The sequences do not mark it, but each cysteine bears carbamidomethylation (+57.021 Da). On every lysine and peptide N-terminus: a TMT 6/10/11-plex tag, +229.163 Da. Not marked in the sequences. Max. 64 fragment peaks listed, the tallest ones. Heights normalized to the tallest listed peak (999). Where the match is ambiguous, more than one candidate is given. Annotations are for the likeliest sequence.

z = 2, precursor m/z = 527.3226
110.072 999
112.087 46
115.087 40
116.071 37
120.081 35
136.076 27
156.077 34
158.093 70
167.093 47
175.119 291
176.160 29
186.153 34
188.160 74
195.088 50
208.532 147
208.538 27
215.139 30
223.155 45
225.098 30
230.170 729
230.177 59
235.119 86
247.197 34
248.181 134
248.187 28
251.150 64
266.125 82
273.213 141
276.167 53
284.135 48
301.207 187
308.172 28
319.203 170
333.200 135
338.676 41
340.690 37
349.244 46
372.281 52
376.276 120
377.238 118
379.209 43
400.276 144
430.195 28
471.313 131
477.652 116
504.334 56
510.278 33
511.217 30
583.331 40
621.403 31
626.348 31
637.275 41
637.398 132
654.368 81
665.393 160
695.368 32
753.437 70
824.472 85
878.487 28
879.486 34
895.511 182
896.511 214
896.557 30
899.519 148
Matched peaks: 175.119 y1+ +R, 276.167 y2+ +T, 583.331 y5+ +GHL, 654.368 y6+ +A, 753.437 y7+ +V, 301.207 b1+ +A, 400.276 b2+ +V, 471.313 b3+ +A, 665.393 b5+ +GH, 333.200 b5++, 158.093 y1-NH3+, 273.213 a1+, 372.281 a2+, 637.398 a5+, 266.125 internal-AGH, 308.172 internal-GHL, 379.209 internal-AGHL, 110.072 imm H, 112.087 imm R-NH3, 230.170 intact tag
Top candidate: AVAGHLTR 98%
Theoretical neutral mass: 1052.6294 Da
Mass error: +1.2 ppm
Intensity explained: 56%
Backbone bonds with an ion: 6 of 7
Protein's organism: Homo sapiens

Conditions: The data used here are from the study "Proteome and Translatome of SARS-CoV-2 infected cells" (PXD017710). The specimen is from Homo sapiens. The sample: run type: fraction series; material: cells; fraction: 8. Digestion of the proteins employed trypsin. The measurements used Q Exactive HF as the mass spectrometer and HCD for fragmentation.